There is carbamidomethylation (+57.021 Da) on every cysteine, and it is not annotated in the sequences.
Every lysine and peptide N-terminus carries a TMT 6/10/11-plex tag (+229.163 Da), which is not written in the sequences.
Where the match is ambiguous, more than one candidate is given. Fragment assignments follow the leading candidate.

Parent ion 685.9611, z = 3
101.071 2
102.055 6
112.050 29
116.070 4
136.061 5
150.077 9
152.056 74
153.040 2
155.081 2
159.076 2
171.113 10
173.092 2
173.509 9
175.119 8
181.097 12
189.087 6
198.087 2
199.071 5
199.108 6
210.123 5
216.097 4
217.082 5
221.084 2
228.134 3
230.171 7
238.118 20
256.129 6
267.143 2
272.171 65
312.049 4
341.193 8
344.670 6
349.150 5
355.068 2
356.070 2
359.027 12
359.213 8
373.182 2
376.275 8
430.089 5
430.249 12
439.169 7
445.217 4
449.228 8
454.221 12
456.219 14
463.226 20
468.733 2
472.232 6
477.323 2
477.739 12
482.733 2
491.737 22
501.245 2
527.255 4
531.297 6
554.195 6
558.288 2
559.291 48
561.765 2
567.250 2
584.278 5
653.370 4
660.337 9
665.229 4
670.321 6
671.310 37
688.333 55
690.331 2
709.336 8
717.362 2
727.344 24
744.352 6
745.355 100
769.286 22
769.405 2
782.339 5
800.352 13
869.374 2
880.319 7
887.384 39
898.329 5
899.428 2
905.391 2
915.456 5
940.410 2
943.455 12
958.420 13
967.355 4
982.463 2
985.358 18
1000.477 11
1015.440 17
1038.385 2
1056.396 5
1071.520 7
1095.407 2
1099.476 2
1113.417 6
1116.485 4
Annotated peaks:
101.071	immonium Q
102.055	immonium E
155.081	internal GP
159.076	internal TG
171.113	internal PT-CO
175.119	y1
181.097	internal PT-H2O
189.087	internal SE-CO
198.087	internal SQ-H2O
199.071	internal SE-H2O
199.108	internal PT
216.097	internal SQ
217.082	internal SE
230.171	intact tag
238.118	internal GPT-H2O
256.129	internal GPT
272.171	y2
341.193	y3-H3PO4
359.213	b1
430.249	b2
439.169	y3
456.219	y4-H3PO4
531.297	a3
554.195	y4
559.291	b3
584.278	y5-H3PO4
660.337	a4
665.229	y5-NH3
670.321	b4-H2O
671.310	y6-H3PO4
688.333	b4
717.362	a5
727.344	b5-H2O
745.355	b5
769.286	y6
800.352	y7-H3PO4
880.319	y7-H2O
887.384	y8-H3PO4
898.329	y7
915.456	a7
943.455	b7
958.420	y9-H3PO4
967.355	y8-H2O
982.463	b8-H2O
985.358	y8
1000.477	b8
1015.440	y10-H3PO4
1038.385	y9-H2O
1056.396	y9
1071.520	b9
1095.407	y10-H2O
1113.417	y10
1116.485	y11-H3PO4
Peptide candidates:
* EAEEGPTGASESQDS[+79.9663]PR (very high, 99%)
Mods: phosphorylation on S15 | Elemental formula: C76[13C]4H128N22[15N]O38P | Error: -0.9 ppm | Share of listed intensity explained: 68% | Bond coverage: 14 of 16 | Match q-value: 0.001 | Protein match: SH3 and PX domain-containing protein 2A (SH3PXD2A, Q5TCZ1) | Location: 533-549 | Neutral mass: 2054.861 Da | Stretches of unproven order: P6-T7, S12-Q13

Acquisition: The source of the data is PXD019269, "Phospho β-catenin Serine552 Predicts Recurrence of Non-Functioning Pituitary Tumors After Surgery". The sample originates from Homo sapiens. Conditions of this sample: material: pituitary tumour tissue; clinical group: non-functioning pituitary tumour; extract: TiO2 phosphopeptide enrichment; tmt channels: non-invasive/non-recurrent (126), invasive (127, 129), recurrent (130); fraction: bRPLC fraction 4. Enzyme used for proteolysis: trypsin. Instrument used: LTQ Orbitrap. Fragmentation used: HCD.